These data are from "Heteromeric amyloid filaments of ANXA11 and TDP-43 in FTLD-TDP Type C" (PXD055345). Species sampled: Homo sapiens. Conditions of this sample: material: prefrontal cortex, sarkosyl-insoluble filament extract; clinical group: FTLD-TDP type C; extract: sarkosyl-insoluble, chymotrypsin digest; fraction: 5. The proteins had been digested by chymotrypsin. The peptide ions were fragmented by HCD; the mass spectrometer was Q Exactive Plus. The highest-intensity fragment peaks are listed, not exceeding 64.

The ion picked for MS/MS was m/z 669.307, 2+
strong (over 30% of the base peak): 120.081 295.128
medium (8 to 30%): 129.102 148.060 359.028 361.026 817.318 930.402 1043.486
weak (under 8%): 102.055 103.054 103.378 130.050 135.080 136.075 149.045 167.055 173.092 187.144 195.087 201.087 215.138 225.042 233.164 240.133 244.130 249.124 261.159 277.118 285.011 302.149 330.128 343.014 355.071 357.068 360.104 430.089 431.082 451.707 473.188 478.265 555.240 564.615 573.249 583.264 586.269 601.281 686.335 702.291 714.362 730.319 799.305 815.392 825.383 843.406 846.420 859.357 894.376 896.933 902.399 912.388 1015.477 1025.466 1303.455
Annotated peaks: y_1 at 148.060; y_2 at 295.128; b_2 at 201.087; b_3 at 330.128; b_5 at 573.249; b_6 at 702.291; b_7 at 817.318; b_8 at 930.402; b_9 at 1043.486; y_1-H2O at 130.050; y_2-H2O at 277.118; b_5-H2O at 555.240; b_7-H2O at 799.305; b_8-H2O at 912.388; b_9-H2O at 1025.466; a_2 at 173.092; internal LF-CO at 233.164; internal KD at 244.130; internal LF at 261.159; internal DED at 360.104; internal DEDL at 473.188; immonium E at 102.055; immonium F at 120.081
What it could be:
* AEEKDEDLLFE - confident
PTMs: none; Cleavages seen: 8 of 10; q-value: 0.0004; Protein match: V-type proton ATPase subunit D (ATP6V1D, Q9Y5K8); Protein positions: 237-247; Organism: Homo sapiens; Observed mass: 1336.599 Da